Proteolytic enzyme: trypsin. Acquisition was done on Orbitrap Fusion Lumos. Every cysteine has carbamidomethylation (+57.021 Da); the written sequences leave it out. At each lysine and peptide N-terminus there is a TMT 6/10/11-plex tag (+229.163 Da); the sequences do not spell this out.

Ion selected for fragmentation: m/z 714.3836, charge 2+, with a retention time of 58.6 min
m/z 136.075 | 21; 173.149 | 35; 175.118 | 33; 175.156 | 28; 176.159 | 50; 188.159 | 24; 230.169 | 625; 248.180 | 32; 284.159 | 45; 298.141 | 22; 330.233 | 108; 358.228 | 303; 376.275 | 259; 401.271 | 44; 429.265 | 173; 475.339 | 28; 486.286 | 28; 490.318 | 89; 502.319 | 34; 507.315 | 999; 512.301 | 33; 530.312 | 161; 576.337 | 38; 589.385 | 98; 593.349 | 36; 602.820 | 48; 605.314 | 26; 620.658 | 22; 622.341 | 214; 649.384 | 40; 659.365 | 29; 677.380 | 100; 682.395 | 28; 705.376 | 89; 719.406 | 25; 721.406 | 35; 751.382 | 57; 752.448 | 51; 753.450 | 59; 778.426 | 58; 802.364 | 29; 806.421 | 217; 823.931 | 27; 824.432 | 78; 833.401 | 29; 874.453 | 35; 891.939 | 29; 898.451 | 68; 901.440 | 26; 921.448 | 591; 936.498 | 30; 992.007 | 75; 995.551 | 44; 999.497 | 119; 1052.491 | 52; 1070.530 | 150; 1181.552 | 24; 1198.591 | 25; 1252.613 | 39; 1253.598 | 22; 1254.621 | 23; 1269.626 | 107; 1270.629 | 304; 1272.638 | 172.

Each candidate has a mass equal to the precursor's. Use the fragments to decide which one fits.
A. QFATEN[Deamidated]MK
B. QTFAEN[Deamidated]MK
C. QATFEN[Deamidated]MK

Select C (QATFEN[Deamidated]MK).

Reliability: confident, 99%
Matched peaks: 230.17 intact tag, 330.23 a1, 358.23 b1, 376.28 y1, 401.27 a2, 429.27 b2, 502.32 a3, 507.32 y2, 512.30 b3-H2O, 530.31 b3, 605.31 y3-NH3, 622.34 y3, 649.38 a4, 659.37 b4-H2O, 677.38 b4, 705.38 p-H2O 2+, 751.38 y4, 778.43 a5, 806.42 b5, 898.45 y5, 921.45 b6, 999.50 y6, 1052.49 b7, 1070.53 y7